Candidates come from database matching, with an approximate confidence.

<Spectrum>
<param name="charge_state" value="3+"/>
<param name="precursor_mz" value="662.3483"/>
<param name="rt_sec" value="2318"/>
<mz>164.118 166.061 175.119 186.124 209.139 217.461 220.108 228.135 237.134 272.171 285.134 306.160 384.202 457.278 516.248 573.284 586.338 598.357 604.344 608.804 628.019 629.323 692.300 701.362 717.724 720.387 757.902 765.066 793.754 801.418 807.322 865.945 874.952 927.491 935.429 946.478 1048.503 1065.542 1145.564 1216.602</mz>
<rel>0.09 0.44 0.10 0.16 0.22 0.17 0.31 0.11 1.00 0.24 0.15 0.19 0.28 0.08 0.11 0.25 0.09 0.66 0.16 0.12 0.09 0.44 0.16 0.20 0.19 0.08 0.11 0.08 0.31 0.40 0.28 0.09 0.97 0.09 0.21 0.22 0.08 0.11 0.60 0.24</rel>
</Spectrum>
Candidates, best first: {"VHFSIGKAPLKDEQEMR": "almost certain"}
Monoisotopic mass: 1984.0200 Da
Source protein: E3 ubiquitin-protein ligase MYCBP2 (Mycbp2, Q7TPH6)
Organism: Mus musculus
Measured neutral mass: 1984.023 Da
Order not shown by the fragments: G6-K7, E13-E15
Peak identities: 175.119 y(1); 306.160 y(2); 692.300 y(5); 807.322 y(6); 935.429 y(7); 1048.503 y(8); 1145.564 y(9); 573.284 y(9) 2+; 1216.602 y(10); 608.804 y(10) 2+; 701.362 y(12) 2+; 757.902 y(13) 2+; 801.418 y(14) 2+; 874.952 y(15) 2+; 629.323 y(16) 3+; 237.134 b(2); 384.202 b(3); 516.248 y(8)-NH3 2+; 865.945 y(15)-H2O 2+; 209.139 a(2); 186.124 int(GK); 285.134 int(HF)

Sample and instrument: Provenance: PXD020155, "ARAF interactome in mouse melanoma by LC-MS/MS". Organism: Mus musculus. Sample details: strain: NRAS-mutated mouse melanoma cells; material: cultured melanoma cells; medium: HAM F-12 with 10% fetal bovine serum; extract: anti-ARAF immunoprecipitation, on-bead tryptic digest. Peptides were generated by digestion with trypsin. Which instrument and fragmentation? Q Exactive HF-X and HCD.